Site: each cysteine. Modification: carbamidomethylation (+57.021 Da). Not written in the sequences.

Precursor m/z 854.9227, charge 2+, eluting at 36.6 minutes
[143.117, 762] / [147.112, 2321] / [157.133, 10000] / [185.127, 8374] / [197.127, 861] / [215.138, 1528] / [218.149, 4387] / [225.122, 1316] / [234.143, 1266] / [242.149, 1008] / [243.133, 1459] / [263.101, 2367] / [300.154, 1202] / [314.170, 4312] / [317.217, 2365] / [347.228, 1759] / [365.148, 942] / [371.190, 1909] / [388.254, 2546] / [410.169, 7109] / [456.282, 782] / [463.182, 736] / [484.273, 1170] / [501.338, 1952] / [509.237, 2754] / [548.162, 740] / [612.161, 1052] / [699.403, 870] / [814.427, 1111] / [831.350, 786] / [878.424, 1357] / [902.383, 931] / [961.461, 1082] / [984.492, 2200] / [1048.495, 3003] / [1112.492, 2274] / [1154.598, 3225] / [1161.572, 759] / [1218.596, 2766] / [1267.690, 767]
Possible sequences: {"AIELGLSM(ox)DM(ox)DLAVAK": "99%"}
PTMs: oxidation on M8 and oxidation on M10 | Elemental formula: C72H125N17O26S2 | Theoretical neutral mass: 1707.8423 Da | Bonds covered: 10 of 15 | From protein: DUF2892 domain-containing protein (Fjoh_0101, A5FNS2) | Position in protein: 110-125 | Observed mass: 1707.831 Da | Residues whose order the peaks leave open: A1-I2, L4-G5, S7-M8, D9-D11
Interpreted peaks:
157.133,a(2)
185.127,b(2)
218.149,y(2)
314.170,b(3)
1048.495,y(10)-CH4SO
1218.596,y(12)-CH4SO
388.254,y(4)
317.217,y(3)
147.112,y(1)
1112.492,y(10)
501.338,y(5)
215.138,int. IE-CO
243.133,int. IE
878.424,y(8)
225.122,int. IE-H2O
300.154,int. ELG
484.273,b(5)
814.427,y(8)-CH4SO
961.461,y(9)-CH4SO
242.149,int. AVA
699.403,y(7)-CH4SO
456.282,a(5)
1161.572,y(11)-CH4SO
463.182,int. LSM(ox)D

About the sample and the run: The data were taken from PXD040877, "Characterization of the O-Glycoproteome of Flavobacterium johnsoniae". Sample from Flavobacterium johnsoniae UW101. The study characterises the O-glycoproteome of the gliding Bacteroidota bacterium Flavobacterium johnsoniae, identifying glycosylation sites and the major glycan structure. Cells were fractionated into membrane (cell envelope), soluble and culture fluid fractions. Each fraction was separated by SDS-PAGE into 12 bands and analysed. Proteins were proteolysed with trypsin. Acquisition was done on Orbitrap Fusion Lumos.